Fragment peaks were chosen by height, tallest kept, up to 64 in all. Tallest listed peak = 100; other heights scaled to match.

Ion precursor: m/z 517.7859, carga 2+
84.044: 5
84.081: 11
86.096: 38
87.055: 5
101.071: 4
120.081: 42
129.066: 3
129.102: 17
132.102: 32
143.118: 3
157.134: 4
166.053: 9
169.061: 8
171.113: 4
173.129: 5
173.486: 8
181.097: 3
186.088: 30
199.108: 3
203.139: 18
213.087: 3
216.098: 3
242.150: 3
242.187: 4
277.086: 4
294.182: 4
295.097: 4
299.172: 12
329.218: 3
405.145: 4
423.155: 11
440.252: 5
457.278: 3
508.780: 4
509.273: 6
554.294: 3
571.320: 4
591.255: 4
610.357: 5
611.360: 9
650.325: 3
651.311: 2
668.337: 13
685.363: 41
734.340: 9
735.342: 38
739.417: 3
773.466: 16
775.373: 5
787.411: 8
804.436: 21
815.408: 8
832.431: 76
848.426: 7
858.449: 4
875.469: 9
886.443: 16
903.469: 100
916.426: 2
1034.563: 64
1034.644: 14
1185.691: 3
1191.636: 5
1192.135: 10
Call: KLSQNNFAL (99%)
Molecular formula: C46H75N13O14 | Taxon: Homo sapiens | Neutral mass: 1033.557 Da
Marked peaks:
84.044 Q-NH3 immonium
84.081 K-NH3 immonium
86.096 L/I immonium
87.055 N immonium
101.071 Q immonium
120.081 F immonium
132.102 y1
203.139 y2
216.098 int(SQ)
242.187 b2
329.218 b3
440.252 b4-NH3
457.278 b4
508.780 precursor-H2O++
509.273 precursor-NH3++
554.294 b5-NH3
571.320 b5
668.337 b6-NH3
685.363 b6
775.373 y7-H2O
804.436 a7
815.408 b7-NH3
832.431 b7
875.469 a8
886.443 b8-NH3
903.469 b8
1034.563 precursor
Likely co-fragmented peptide: GQLPTIQEM[Oxidation] (2+, m/z 516.76): y1 166.053, b2 186.088, y2 295.097, b3 299.172, y3 423.155, b6 610.357, y6 734.340

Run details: Sample: Homo sapiens. No protease was added before measurement. For these measurements the instrument was Orbitrap Fusion.